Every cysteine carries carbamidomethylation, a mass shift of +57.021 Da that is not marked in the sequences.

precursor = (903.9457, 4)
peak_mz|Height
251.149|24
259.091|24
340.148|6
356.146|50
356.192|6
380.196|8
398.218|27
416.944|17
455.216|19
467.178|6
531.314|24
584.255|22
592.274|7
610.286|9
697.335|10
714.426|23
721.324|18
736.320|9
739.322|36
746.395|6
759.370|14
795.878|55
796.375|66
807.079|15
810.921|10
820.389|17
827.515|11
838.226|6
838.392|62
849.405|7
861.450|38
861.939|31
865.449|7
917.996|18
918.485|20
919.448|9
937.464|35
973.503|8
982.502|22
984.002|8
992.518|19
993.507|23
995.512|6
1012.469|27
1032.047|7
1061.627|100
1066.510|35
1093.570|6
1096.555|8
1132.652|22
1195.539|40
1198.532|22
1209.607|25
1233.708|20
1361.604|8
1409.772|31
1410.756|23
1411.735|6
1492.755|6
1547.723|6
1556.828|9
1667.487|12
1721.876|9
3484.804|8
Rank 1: EHITEEVVEEPEEVEITEEETAPHINVNIVR (confidence 99%)
Modified residues: none; Formula: C155H246N40O59; Calculated monoisotopic mass: 3611.7479 Da; Bonds covered: 19 of 30; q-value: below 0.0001; Protein: Muscle-specific protein 300 kDa (Msp300, M9MRD1); Position in protein: 8905-8935; Neutral mass: 3611.754 Da
Annotation:
1061.627: y9
838.392: b7
356.146: internal EEP
1195.539: b10
861.450: y15 2+
739.322: b6
937.464: b8
1066.510: b9
1209.607: y21 2+
251.149: internal HI
259.091: internal EE
531.314: y9 2+
714.426: y6
584.255: internal PEEVE
982.502: y17 2+
1132.652: y10
1233.708: y11
455.216: internal VEEP
721.324: b6-H2O
917.996: y16 2+
820.389: b7-H2O
827.515: y7
810.921: y14 2+
1721.876: y15
919.448: b8-H2O
610.286: b5
1096.555: y19 2+
380.196: b3
973.503: y17-H2O 2+
1032.047: y18 2+
592.274: b5-H2O
1547.723: b27-H2O 2+
746.395: y13 2+
Likely interfering peptide: IFGEYWYLGNSESSR, charge 2, m/z 904.42; its peaks: y7 736.320, y8 849.405, y9 1012.469, y11 1361.604

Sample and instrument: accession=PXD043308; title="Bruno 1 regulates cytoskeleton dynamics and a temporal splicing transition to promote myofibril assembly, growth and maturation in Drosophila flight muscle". The biological source of the sample is Drosophila melanogaster. Conditions of this sample: material: flight muscle. The protease used was trypsin. Fragmentation by HCD; spectra measured on Q Exactive HF.